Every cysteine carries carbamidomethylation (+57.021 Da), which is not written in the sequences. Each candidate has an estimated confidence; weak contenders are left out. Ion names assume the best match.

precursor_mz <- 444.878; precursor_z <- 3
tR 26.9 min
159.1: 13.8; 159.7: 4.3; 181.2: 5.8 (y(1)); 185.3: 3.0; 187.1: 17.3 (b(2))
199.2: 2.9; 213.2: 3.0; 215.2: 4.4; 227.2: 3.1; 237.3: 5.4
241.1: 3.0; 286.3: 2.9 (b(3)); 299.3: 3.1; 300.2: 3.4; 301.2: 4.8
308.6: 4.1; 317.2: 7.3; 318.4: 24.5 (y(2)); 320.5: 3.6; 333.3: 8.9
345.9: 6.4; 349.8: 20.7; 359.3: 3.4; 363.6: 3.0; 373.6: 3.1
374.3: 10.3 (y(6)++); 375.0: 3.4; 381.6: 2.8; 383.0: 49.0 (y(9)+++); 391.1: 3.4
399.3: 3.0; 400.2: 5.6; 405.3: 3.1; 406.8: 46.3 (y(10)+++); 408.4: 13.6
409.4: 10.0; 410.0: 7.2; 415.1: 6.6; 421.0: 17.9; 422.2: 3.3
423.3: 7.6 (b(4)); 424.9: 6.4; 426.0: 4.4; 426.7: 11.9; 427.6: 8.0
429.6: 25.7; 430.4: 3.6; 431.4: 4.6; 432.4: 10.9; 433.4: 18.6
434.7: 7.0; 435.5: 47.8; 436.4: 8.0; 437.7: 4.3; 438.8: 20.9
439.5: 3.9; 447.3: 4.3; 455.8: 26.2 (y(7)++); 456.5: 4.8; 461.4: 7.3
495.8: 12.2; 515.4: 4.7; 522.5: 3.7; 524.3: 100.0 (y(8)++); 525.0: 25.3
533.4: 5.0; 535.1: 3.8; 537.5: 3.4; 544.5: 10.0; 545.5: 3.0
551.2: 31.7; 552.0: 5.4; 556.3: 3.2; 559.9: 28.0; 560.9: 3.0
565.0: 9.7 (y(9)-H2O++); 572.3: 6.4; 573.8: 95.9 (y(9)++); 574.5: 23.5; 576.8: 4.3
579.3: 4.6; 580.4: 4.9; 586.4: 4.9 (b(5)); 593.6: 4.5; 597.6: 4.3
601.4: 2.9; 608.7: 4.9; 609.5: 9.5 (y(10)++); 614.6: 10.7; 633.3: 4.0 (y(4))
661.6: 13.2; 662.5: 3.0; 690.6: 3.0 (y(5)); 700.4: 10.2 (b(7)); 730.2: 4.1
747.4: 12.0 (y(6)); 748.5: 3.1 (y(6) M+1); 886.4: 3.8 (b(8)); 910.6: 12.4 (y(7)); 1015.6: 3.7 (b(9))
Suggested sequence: DAVHYGGWEHR(+6.02)
Assignment confidence: 0.99
Elemental formula: C53[13C]6H79N19O17 | Calculated monoisotopic mass: 1331.6103 Da | Protein: Neutral alpha-glucosidase AB (Ganab, Q8BHN3) | Organism: Mus musculus | Precursor neutral mass: 1331.612 Da | Stretches of unproven order: none

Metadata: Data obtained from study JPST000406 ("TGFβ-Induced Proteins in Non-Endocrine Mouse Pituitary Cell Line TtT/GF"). organism=Mus musculus. Sample details: strain: TtT/GF; material: cultured cells; silac mix: vehicle (light) and SB431542 TGFβ receptor I inhibitor (heavy); fraction: fraction 24. Proteins were cut into peptides with trypsin. Data acquired on LTQ Orbitrap. Fragment masses are of low resolution, good to about 0.5 m/z.